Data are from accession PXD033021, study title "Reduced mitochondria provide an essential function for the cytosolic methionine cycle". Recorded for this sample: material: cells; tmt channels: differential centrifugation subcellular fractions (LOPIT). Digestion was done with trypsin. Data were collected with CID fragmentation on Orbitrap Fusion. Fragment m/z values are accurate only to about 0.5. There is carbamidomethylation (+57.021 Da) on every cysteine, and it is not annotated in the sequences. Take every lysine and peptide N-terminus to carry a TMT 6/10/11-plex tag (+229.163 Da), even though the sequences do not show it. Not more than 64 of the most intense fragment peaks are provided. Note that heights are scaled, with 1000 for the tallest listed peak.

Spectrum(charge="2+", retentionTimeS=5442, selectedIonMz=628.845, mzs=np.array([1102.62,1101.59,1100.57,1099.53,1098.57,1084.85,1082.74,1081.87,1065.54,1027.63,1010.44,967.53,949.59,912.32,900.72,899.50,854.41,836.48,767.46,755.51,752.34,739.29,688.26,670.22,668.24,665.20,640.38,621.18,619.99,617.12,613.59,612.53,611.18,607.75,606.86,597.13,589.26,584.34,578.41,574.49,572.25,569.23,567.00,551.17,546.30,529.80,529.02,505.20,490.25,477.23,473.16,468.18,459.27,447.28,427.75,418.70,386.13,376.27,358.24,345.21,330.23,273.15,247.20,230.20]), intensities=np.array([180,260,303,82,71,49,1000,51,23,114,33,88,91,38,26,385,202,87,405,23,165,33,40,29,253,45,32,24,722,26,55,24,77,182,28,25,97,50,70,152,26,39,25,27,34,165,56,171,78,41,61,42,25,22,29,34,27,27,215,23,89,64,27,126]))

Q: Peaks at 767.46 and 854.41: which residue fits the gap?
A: The observed gap, 86.95, agrees with the residue mass of serine (S), 87.03.

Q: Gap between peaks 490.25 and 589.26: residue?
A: Peak-to-peak difference 99.01; matches valine (V), residue mass 99.07.

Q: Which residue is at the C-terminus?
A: Arginine, symbol R.

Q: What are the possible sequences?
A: QFYVSLDR [secure, 99%]

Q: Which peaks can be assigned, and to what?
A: {"273.15": "y2-NH3", "330.23": "a1", "358.24": "b1", "386.13": "y3-NH3", "473.16": "y4-NH3", "477.23": "a2", "490.25": "y4", "505.20": "b2", "572.25": "y5-NH3", "589.26": "y5", "619.99": "parent-H2O²⁺", "640.38": "a3", "668.24": "b3", "752.34": "y6", "767.46": "b4", "836.48": "b5-H2O", "854.41": "b5", "899.50": "y7", "949.59": "b6-H2O", "967.53": "b6", "1065.54": "b7-NH3", "1082.74": "b7"}

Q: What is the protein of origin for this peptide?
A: RNA helicase (PAPYR_2619, A0ABQ8UPS0), residues 250 to 257.

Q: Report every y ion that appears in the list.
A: y4, y5, y6 and y7.